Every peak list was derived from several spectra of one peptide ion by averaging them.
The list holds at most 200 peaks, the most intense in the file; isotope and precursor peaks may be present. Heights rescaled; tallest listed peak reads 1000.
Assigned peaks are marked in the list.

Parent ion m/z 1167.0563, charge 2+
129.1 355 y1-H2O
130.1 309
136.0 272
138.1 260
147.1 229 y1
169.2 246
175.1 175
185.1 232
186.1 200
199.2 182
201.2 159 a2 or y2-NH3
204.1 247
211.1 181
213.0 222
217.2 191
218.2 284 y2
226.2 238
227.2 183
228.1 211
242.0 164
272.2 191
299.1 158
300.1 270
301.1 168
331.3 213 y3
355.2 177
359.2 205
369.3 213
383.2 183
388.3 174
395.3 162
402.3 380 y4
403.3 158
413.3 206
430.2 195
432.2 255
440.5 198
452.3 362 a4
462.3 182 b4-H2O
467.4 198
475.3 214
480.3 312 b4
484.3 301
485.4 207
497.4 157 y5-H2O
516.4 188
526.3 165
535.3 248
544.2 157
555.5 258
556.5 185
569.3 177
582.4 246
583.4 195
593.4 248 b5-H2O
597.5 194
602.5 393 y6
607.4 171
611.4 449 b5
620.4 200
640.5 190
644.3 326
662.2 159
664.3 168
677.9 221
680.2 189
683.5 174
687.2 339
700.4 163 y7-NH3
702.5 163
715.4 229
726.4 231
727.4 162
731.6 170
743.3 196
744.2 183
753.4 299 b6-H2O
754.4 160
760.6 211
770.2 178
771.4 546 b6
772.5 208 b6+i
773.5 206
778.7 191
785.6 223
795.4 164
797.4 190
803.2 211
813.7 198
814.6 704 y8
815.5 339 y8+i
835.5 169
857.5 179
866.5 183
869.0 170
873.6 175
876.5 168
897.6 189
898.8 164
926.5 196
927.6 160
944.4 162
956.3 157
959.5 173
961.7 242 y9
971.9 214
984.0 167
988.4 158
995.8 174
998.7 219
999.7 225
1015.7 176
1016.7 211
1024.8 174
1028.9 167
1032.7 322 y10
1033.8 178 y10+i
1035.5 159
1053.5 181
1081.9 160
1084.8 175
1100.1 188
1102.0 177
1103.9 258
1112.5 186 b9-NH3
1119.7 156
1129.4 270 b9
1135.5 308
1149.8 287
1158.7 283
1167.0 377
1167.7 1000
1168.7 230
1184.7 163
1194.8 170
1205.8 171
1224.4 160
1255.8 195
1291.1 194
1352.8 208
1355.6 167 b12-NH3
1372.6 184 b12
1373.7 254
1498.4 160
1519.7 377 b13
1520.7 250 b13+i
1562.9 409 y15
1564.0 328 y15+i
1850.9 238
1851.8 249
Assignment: EVNHMC(cam)PFNTAAFPDSLAIAK [confident, 99%]
Modified residues: carbamidomethylation on C6
Matched intensity: 26%
Bond coverage: 12 of 20
Residues the ladder does not order: E1-H4, P7-N9, T10-A11, P14-D15, S16-L17

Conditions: The biological material was derived from Zea mays. Note that fragmentation was by HCD. MS2 resolution: low (0.5 m/z tolerance).